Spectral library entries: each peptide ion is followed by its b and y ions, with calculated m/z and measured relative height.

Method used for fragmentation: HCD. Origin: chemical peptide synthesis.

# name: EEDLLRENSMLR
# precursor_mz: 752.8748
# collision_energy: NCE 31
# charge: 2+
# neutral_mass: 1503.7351
m/z;intensità;assegnazione
175.119;53;y1
259.092;7;b2
374.119;11;b3
509.777;8;y8 2+
566.319;100;y9 2+
620.318;21;y5
623.832;50;y10 2+
688.354;29;y11 2+
749.361;16;y6
756.389;7;b6
885.431;8;b7
999.474;6;b8
1217.547;11;b10
1330.631;24;b11
//

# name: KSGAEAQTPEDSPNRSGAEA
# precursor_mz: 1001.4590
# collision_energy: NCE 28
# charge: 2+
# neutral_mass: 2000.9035
m/z;intensità;assegnazione
216.134;4;b2
344.193;7;b4
473.235;21;b5
544.273;15;b6
672.331;26;b7
773.379;54;b8
784.869;10;b15 2+
801.385;15;y8
828.385;11;b16 2+
856.895;5;b17 2+
888.417;100;y9
892.414;17;b18 2+
893.896;5;y18 2+
937.412;21;y19 2+
956.935;56;b19 2+
999.474;10;b10
1003.444;11;y10
1114.501;64;b11
1132.487;3;y11
1201.533;9;b12
1229.539;64;y12
1330.587;18;y13
1458.646;4;y14
//

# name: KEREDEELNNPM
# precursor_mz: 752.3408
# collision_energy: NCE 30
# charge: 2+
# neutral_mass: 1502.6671
m/z;intensità;assegnazione
150.058;1;y1
247.111;100;y2
258.145;1;b2
361.154;7;y3
394.183;1;b6 2+
414.246;1;b3
458.704;3;b7 2+
475.197;1;y4
515.246;5;b8 2+
543.289;1;b4
572.267;12;b9 2+
588.281;1;y5
629.289;18;b10 2+
658.315;5;b5
677.815;5;b11 2+
787.358;3;b6
846.366;1;y7
916.401;6;b7
1029.485;5;b8
1143.528;10;b9
1246.537;1;y10
1257.571;23;b10
//

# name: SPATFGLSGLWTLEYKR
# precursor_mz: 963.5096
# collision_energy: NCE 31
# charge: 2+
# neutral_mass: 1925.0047
m/z;intensità;assegnazione
175.119;25;y1
185.092;27;b2
256.129;34;b3
303.214;10;y2
357.177;34;b4
466.277;20;y3
504.245;7;b5
561.267;11;b6
595.320;14;y4
626.838;3;y10 2+
674.351;12;b7
683.380;3;y11 2+
708.404;11;y5
711.891;8;y12 2+
761.383;6;b8
785.425;7;y13 2+
809.452;29;y6
818.404;4;b9
835.949;15;y14 2+
871.467;3;y15 2+
919.994;10;y16 2+
931.488;15;b10
995.531;44;y7
1108.615;14;y8
1165.636;63;y9
1218.615;2;b12
1252.668;100;y10
1365.753;29;y11
1422.774;96;y12
1569.842;51;y13
1670.890;20;y14
1741.927;13;y15
//

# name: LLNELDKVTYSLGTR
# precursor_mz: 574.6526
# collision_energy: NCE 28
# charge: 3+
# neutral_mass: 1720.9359
m/z;intensità;assegnazione
175.119;2;y1
223.640;1;y4 2+
227.175;21;b2
267.156;1;y5 2+
276.167;1;y2
333.188;19;y3
341.218;4;b3
348.687;3;y6 2+
399.211;1;y7 2+
413.737;1;b7 2+
446.272;11;y4
448.745;1;y8 2+
463.271;1;b8 2+
470.261;4;b4
512.793;4;y9 2+
513.795;3;b9 2+
533.304;25;y5
570.306;6;y10 2+
583.345;1;b5
595.327;1;b10 2+
626.848;14;y11 2+
638.843;1;b11 2+
691.370;13;y12 2+
696.367;20;y6
698.372;3;b6
748.391;100;y13 2+
774.419;1;b14 2+
797.415;20;y7
804.933;22;y14 2+
826.467;2;b7
896.484;8;y8
925.535;4;b8
1024.579;2;y9
1026.583;3;b9
1139.605;3;y10
1189.646;1;b10
1252.690;1;y11
1276.678;1;b11
//

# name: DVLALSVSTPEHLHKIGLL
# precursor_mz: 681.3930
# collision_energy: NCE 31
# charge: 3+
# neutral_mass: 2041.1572
m/z;intensità;assegnazione
132.102;4;y1
215.103;61;b2
245.186;3;y2
302.207;1;y3
328.187;62;b3
399.224;55;b4
415.292;5;y4
465.798;3;y8 2+
512.308;8;b5
543.386;10;y5
578.846;26;y10 2+
599.340;4;b6
629.369;15;y11 2+
672.885;42;y12 2+
680.445;10;y6
681.867;8;b13 2+
722.420;30;y13 2+
765.936;100;y14 2+
822.478;63;y15 2+
857.996;54;y16 2+
914.538;25;y17 2+
1059.631;1;y9
1156.684;14;y10
1257.731;1;y11
1344.763;3;y12
//

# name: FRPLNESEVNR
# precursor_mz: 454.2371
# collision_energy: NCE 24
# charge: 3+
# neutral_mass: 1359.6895
m/z;intensità;assegnazione
175.119;12;y1
194.619;4;y3 2+
289.162;35;y2
302.656;13;y5 2+
304.177;28;b2
314.682;19;b5 2+
379.203;34;b6 2+
388.230;100;y3
422.719;17;b7 2+
514.314;38;b4
517.273;99;y4
529.267;6;y9 2+
604.305;96;y5
607.318;3;y10 2+
628.357;63;b5
733.348;26;y6
757.399;42;b6
844.431;10;b7
847.390;3;y7
973.474;5;b8
//

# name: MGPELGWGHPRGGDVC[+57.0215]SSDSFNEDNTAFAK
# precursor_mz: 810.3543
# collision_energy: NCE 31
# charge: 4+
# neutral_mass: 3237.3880
m/z;intensità;assegnazione
147.113;52;y1
183.113;10;y3 2+
189.069;17;b2
218.150;60;y2
286.122;9;b3
365.218;75;y3
415.165;21;b4
436.255;43;y4
483.219;18;b9 2+
483.223;18;b14 3+
528.249;13;b5
537.303;23;y5
569.589;10;b16 3+
622.283;13;y11 2+
651.346;45;y6
724.330;28;b14 2+
766.373;100;y7
771.349;10;b7
773.865;26;b15 2+
853.880;25;b16 2+
885.382;12;y24 3+
895.416;83;y8
897.396;27;b17 2+
940.912;14;b18 2+
965.430;40;b9
998.425;50;b19 2+
1009.458;98;y9
1031.435;32;b29 3+
1041.941;51;b20 2+
1115.476;13;b21 2+
1137.490;11;y21 2+
1156.527;23;y10
1243.559;16;y11
//

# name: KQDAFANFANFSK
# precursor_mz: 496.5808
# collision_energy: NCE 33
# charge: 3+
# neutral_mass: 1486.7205
m/z;intensità;assegnazione
147.113;21;y1
234.145;42;y2
257.161;6;b2
295.650;2;b5 2+
331.169;17;b6 2+
357.184;9;y6 2+
372.188;14;b3
381.213;30;y3
443.225;66;b4
461.725;3;b8 2+
495.256;77;y4
497.243;45;b9 2+
566.293;94;y5
590.293;100;b5
661.330;40;b6
713.362;49;y6
775.373;36;b7
827.405;25;y7
898.442;5;y8
922.442;3;b8
//

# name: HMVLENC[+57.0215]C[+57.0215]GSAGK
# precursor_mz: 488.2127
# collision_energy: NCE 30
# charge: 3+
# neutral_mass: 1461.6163
m/z;intensità;assegnazione
147.113;22;y1
204.134;31;y2
269.107;37;b2
275.171;22;y3
290.131;3;y6 2+
362.203;18;y4
362.676;5;b6 2+
368.175;62;b3
370.147;13;y7 2+
419.225;100;y5
442.691;9;b7 2+
481.259;86;b4
579.255;60;y6
610.302;54;b5
724.345;27;b6
739.286;24;y7
853.329;10;y8
//

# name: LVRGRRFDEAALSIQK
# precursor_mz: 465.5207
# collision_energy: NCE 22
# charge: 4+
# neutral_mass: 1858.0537
m/z;intensità;assegnazione
147.113;24;y1
213.160;1;b2
275.171;6;y2
294.689;2;y5 2+
334.198;100;b8 3+
377.212;15;b9 3+
388.255;3;y3
400.891;11;b10 3+
424.570;16;b11 3+
462.265;29;b12 3+
475.287;19;y4
491.276;47;b13 3+
500.794;3;b8 2+
528.970;9;b14 3+
571.657;43;b15 3+
588.372;7;y5
600.833;2;b10 2+
636.352;8;b11 2+
659.409;4;y6
692.894;4;b12 2+
730.446;4;y7
736.410;11;b13 2+
792.952;13;b14 2+
859.488;15;y8
//